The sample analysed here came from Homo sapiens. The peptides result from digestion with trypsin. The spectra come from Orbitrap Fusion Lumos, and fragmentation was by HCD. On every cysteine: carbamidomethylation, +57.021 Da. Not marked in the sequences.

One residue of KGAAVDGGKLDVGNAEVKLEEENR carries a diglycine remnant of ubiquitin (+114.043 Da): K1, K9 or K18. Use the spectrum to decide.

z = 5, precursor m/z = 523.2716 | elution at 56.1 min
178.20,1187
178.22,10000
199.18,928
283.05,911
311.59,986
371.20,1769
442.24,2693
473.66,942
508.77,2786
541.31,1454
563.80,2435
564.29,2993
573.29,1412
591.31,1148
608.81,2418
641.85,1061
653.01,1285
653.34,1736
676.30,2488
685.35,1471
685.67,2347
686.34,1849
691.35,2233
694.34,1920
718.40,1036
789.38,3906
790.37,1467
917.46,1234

Putting the modification on K1 matches b3 at 371.20, b4 at 442.24 and y19 3+ at 691.35; putting it on K9 does not. K1 fits b4 at 442.24, y8 2+ at 508.77 and b11 2+ at 563.80; the alternative, K18, fails to. It is on K1, making the peptide K(gg)GAAVDGGKLDVGNAEVKLEEENR.

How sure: 0.98
Fragment ions: 371.20 -> b3; 442.24 -> b4; 508.77 -> y8 2+; 541.31 -> b5; 563.80 -> b11 2+; 564.29 -> y9-H2O 2+; 573.29 -> y9 2+; 608.81 -> y10 2+; 641.85 -> b13 2+; 653.01 -> y18 3+; 653.34 -> y18 3+ 13C; 676.30 -> y5; 691.35 -> y19 3+; 694.34 -> y12 2+; 789.38 -> y6; 917.46 -> y7